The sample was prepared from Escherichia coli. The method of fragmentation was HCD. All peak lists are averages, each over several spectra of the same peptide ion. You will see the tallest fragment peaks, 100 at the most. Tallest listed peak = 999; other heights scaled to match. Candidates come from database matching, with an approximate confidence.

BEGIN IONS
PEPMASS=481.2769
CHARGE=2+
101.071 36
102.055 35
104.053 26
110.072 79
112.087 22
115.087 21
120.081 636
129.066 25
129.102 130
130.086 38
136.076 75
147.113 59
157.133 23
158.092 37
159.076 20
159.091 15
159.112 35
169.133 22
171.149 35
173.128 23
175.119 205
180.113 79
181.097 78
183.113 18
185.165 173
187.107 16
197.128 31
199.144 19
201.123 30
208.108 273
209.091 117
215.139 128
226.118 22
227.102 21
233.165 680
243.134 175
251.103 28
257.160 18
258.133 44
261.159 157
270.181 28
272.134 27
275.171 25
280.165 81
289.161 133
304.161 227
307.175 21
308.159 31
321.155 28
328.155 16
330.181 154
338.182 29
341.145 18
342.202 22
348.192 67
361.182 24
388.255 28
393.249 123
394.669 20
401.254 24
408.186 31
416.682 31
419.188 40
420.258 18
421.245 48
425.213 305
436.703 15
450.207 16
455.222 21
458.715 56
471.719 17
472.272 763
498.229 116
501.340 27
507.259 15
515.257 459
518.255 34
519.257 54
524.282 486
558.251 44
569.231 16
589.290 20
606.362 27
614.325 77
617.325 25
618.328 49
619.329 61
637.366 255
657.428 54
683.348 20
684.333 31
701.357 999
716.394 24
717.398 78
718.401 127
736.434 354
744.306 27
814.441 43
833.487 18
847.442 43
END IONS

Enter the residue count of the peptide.
Peptide length = 8 residues.

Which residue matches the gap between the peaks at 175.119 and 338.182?
Difference 163.063, in line with tyrosine (Y) (residue mass 163.063).

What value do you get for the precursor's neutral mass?
Applying (m/z − 1.00728) × 2 yields 960.539 Da.

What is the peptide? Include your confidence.
QPVIVSYR
Confidence in the match: 99%

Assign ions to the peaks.
101.071 a1; 112.087 imm. R-NH3; 136.076 imm. Y; 158.092 y1-NH3; 175.119 y1; 208.108 b2-H2O; 209.091 b2-NH3; 226.118 b2; 307.175 b3-H2O; 308.159 b3-NH3; 321.155 y2-NH3; 338.182 y2; 408.186 y3-NH3; 420.258 b4-H2O; 421.245 b4-NH3; 425.213 y3; 472.272 parent-H2O^2+; 507.259 y4-NH3; 524.282 y4; 606.362 b6-H2O; 637.366 y5; 736.434 y6; 833.487 y7

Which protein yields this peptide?
Dihydromonapterin reductase (folM, P0AFS3), residues 31 to 38.